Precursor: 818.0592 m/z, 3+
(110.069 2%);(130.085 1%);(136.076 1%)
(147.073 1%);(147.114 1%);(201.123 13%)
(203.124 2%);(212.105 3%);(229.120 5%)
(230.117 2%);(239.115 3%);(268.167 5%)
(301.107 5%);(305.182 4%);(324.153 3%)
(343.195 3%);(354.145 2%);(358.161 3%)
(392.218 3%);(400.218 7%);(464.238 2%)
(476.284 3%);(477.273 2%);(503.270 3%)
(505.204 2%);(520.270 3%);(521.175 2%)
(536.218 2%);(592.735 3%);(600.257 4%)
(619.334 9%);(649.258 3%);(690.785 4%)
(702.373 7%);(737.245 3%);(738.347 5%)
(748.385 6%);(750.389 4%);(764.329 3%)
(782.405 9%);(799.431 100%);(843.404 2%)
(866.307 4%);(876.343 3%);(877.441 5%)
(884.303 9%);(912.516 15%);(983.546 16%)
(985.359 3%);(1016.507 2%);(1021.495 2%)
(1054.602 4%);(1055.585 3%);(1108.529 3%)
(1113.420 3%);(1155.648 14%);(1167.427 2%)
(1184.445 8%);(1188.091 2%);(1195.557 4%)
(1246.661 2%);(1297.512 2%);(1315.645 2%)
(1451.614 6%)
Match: ASC[Carbamidomethyl]SDSEFTQALTAALPPESLTR (confident, 99%)
PTMs: carbamidomethylation on C3; Share of listed intensity explained: 63%; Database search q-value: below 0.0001; Observed mass: 2451.156 Da
Ion assignments: 201.123 (internal SL); 324.153 (internal PPE); 400.218 (y(7)++); 476.284 (y(4)); 521.175 (b(5)); 702.373 (y(6)); 737.245 (b(7)); 782.405 (y(7)-NH3); 799.431 (y(7)); 866.307 (b(8)-H2O); 884.303 (b(8)); 912.516 (y(8)); 983.546 (y(9)); 985.359 (b(9)); 1054.602 (y(10)); 1113.420 (b(10)); 1155.648 (y(11)); 1167.427 (b(11)-NH3); 1184.445 (b(11)); 1297.512 (b(12)); 1451.614 (b(14)-H2O)

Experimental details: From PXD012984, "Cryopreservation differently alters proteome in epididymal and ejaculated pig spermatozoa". Organism: Sus scrofa domesticus. The sample: material: spermatozoa. Digested with trypsin. Instrument of acquisition: TripleTOF 5600.